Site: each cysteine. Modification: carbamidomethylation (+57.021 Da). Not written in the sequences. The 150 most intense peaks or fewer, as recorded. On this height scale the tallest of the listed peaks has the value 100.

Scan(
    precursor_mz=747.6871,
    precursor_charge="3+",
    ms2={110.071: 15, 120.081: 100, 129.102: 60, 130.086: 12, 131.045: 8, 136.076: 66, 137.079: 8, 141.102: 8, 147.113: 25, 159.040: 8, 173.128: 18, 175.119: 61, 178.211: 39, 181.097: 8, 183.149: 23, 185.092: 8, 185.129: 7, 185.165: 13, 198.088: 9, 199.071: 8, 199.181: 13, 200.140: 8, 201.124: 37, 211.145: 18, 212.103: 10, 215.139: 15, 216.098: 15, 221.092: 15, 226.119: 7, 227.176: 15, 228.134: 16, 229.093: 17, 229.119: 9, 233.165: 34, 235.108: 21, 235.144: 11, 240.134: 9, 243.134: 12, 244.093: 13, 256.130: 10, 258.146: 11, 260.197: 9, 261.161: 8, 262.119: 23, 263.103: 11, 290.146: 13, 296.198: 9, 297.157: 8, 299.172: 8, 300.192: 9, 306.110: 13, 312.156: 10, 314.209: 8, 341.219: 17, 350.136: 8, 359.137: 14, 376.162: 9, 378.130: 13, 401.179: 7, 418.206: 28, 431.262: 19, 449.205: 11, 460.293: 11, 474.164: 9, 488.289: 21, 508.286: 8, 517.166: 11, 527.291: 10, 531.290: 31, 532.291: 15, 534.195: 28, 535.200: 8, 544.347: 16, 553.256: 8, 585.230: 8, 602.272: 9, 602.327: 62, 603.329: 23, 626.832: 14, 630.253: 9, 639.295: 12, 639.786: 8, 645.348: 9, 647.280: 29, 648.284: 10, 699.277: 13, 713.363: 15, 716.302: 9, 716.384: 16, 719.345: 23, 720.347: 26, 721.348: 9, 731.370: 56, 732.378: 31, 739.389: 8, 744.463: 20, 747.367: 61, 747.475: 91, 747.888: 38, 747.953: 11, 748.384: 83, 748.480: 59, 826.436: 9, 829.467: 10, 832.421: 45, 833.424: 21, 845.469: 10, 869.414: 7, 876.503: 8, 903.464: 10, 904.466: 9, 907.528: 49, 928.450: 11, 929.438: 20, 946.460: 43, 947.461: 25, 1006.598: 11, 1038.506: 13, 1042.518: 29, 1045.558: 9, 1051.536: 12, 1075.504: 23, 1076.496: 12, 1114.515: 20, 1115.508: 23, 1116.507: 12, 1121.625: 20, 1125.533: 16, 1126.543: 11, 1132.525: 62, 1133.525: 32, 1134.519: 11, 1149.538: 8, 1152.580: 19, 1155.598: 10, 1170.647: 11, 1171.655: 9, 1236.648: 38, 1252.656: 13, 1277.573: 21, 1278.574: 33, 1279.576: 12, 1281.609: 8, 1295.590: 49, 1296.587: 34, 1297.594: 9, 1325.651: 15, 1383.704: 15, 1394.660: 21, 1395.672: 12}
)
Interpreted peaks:
| m/z | ion |
|---|---|
| 120.081 | Imm-F |
| 136.076 | Imm-Y |
| 137.079 | Imm-Y isotope |
| 173.128 | internal IS-CO |
| 175.119 | y1+ |
| 185.129 | internal AI |
| 198.088 | internal NT-H2O |
| 200.140 | internal NI-CO |
| 201.124 | internal IS |
| 216.098 | internal NT |
| 221.092 | internal YG |
| 228.134 | internal NI |
| 235.108 | internal FN[Deamidated]-CO |
| 244.093 | internal EN |
| 263.103 | internal FN[Deamidated] |
| 290.146 | y2+ |
| 296.198 | internal ISL-H2O |
| 300.192 | internal SLV |
| 314.209 | internal ISL |
| 350.136 | internal YGE |
| 401.179 | y3-NH3+ |
| 418.206 | y3+ |
| 449.205 | internal VYGE |
| 531.290 | y4+ |
| 532.291 | y4+ isotope |
| 602.327 | y5+ |
| 603.329 | y5+ isotope |
| 639.295 | y11-H2O++ |
| 639.786 | y11-NH3++ |
| 713.363 | y6-H2O+ |
| 731.370 | y6+ |
| 732.378 | y6+ isotope |
| 832.421 | y7+ |
| 833.424 | y7+ isotope |
| 928.450 | b8-H2O+ |
| 929.438 | b8-NH3+ |
| 946.460 | b8+ |
| 947.461 | b8+ isotope |
| 1075.504 | y9+ |
| 1076.496 | y9+ isotope |
| 1114.515 | y10-H2O+ |
| 1115.508 | y10-NH3+ |
| 1116.507 | y10-NH3+ isotope |
| 1132.525 | y10+ |
| 1133.525 | y10+ isotope |
| 1134.519 | y10+ 2nd isotope |
| 1277.573 | b11-H2O+ |
| 1278.574 | b11-H2O+ isotope |
| 1279.576 | b11-H2O+ 2nd isotope |
| 1295.590 | b11+ |
| 1296.587 | b11+ isotope |
| 1297.594 | b11+ 2nd isotope |
| 1394.660 | y12+ |
| 1395.672 | y12+ isotope |
Proposed peptide: [Acetyl]-DFN[Deamidated]NISLVYGENTEAIQDR
Assignment confidence: 50%
Also possible: [Acetyl]-DFNN[Deamidated]ISLVYGENTEAIQDR, probability 35%
Precursor neutral mass: 2240.039 Da

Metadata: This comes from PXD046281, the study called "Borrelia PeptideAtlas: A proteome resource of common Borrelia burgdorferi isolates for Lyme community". Sample from Borreliella burgdorferi. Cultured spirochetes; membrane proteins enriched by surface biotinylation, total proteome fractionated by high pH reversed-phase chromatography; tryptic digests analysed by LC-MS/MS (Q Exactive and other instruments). Sample conditions: run type: fraction series; strain: B31-5A4; extract: total proteome, high pH reversed-phase fractionation; fraction: fraction 10.